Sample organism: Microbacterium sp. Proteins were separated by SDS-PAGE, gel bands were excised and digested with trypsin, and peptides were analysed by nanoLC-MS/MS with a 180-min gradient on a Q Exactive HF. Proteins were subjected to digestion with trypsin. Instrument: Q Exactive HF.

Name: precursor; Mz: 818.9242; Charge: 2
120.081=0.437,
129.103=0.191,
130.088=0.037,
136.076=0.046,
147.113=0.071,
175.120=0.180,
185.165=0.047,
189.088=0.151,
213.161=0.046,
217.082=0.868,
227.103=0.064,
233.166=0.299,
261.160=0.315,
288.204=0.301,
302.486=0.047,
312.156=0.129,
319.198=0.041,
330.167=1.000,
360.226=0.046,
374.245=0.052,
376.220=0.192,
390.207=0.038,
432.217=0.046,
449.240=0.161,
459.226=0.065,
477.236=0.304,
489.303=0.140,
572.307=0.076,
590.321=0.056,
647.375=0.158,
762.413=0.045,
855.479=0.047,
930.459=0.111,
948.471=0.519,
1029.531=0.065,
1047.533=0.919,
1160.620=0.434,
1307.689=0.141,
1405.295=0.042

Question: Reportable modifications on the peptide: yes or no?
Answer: Nope.

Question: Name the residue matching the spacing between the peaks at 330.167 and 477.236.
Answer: Subtraction gives 147.069, which matches the residue mass of phenylalanine (F) (147.068).

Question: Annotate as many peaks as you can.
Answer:
- y1, 147.113
- y3, 319.198
- y4, 376.220
- y5, 489.303
- y7, 647.375
- y10, 948.471
- y11, 1047.533
- y12, 1160.620
- y13, 1307.689
- b2, 217.082
- b3, 330.167
- b4, 477.236
- b5, 590.321
- y1-H2O, 129.103
- y1-NH3, 130.088
- y10-H2O, 930.459
- y11-H2O, 1029.531
- b3-H2O, 312.156
- b4-H2O, 459.226
- b5-H2O, 572.307
- a2, 189.088
- a4, 449.240
- internal-IV-CO, 185.165
- internal-IV, 213.161
- internal-LF-CO, 233.166
- internal-LF, 261.160
- internal-FIV, 360.226
- internal-LFI, 374.245
- internal-ELF, 390.207
- immonium F, 120.081

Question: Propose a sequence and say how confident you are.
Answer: SELFIVEGDSALGTAK (99%)

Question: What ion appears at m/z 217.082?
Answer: The ion b2 gives the peak at m/z 217.082; it corresponds to the first 2 residues (SE), charge 1+.